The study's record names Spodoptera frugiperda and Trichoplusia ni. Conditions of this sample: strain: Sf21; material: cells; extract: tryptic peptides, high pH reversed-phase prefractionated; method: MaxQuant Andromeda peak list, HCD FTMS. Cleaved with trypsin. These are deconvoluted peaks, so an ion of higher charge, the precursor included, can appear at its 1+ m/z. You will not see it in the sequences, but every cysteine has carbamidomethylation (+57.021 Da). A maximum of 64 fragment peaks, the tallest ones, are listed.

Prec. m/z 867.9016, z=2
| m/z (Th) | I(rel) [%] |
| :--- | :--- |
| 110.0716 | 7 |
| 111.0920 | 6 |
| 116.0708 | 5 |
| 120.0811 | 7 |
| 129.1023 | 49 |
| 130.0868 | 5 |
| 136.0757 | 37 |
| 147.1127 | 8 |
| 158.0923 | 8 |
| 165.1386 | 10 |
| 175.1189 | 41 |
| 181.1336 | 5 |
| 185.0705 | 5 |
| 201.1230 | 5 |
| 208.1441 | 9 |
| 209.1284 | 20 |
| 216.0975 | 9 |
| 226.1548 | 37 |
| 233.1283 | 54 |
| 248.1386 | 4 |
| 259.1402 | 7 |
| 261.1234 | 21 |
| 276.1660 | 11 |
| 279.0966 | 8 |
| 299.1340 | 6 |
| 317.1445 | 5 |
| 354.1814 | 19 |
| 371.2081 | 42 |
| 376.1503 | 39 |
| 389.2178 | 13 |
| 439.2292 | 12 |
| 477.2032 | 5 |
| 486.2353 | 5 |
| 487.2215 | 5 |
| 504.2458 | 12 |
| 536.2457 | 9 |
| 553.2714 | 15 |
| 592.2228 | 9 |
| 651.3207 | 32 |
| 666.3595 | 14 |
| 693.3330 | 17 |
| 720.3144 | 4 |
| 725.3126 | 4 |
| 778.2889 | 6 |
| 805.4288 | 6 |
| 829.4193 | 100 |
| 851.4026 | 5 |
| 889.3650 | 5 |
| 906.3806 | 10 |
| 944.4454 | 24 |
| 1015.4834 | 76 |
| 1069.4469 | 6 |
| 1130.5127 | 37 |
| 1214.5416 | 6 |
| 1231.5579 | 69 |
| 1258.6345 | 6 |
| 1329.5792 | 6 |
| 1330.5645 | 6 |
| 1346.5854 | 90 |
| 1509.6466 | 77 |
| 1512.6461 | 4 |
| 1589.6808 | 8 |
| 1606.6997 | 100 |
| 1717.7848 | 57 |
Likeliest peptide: KPYDTDADYLNYTR (0.99)
Calculated monoisotopic mass: 1733.7897 Da
Measured neutral mass: 1733.789 Da
Fragment assignments: 1606.6997 is y13; 829.4193 is y6; 1346.5854 is y11; 1509.6466 is y12; 1015.4834 is y8; 1231.5579 is y10; 233.1283 is int(PY-CO); 371.2081 is b3-H2O; 175.1189 is y1; 376.1503 is int(PYD); 1130.5127 is y9; 136.0757 is imm Y; 226.1548 is b2; 944.4454 is y7; 261.1234 is int(PY); 209.1284 is b2-NH3; 553.2714 is y4; 666.3595 is y5; 389.2178 is b3; 439.2292 is y3; 504.2458 is b4; 276.1660 is y2; 906.3806 is b8; 592.2228 is int(PYDTD); 536.2457 is y4-NH3; 208.1441 is b2-H2O; 1589.6808 is y13-NH3; 158.0923 is y1-NH3; 279.0966 is int(YD); 259.1402 is y2-NH3; 1069.4469 is b9; 1214.5416 is y10-NH3; 486.2353 is b4-H2O; 487.2215 is b4-NH3; 720.3144 is b6